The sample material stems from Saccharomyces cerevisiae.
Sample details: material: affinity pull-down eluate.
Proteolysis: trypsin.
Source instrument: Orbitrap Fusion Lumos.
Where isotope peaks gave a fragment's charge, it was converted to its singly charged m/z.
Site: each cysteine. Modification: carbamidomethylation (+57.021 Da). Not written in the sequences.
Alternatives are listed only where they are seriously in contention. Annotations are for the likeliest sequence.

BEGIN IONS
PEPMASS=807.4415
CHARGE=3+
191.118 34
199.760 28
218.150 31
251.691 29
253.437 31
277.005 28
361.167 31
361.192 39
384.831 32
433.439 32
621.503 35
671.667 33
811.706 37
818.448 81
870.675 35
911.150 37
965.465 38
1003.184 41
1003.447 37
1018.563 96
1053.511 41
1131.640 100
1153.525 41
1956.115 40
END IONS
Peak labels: 191.118 [a2] | 218.150 [y2] | 818.448 [y7] | 1018.563 [y9] | 1131.640 [y10]
Candidate: FAINVATEAATTVLSIDQIIMAK (prob. 0.60)
Observed mass: 2419.303 Da